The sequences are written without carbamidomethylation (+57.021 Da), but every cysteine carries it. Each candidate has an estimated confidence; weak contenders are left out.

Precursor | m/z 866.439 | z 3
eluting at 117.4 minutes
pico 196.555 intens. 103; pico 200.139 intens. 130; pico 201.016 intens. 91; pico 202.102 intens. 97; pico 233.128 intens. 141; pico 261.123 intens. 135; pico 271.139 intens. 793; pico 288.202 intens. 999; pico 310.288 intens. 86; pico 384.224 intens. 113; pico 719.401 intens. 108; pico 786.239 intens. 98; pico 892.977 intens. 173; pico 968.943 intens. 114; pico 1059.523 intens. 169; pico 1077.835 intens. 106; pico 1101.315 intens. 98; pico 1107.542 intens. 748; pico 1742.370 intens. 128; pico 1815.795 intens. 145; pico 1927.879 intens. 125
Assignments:
m/z 288.202: y2 +LR
m/z 892.977: y16^2
m/z 1107.542: y20^2
m/z 271.139: b3 +GVN
m/z 384.224: b4 +L
ID: GVNLPGCDLIGLQAVSERDEADLR, 60%; another sequence or form, 40%
Neutral mass: 2596.295 Da

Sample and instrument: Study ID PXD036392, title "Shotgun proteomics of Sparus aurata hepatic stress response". The analysed material came from Sparus aurata. The sample: material: liver; trial: overcrowding; time: 54 days. Peptides were generated by digestion with trypsin. The experiment used Q Exactive as its mass spectrometer.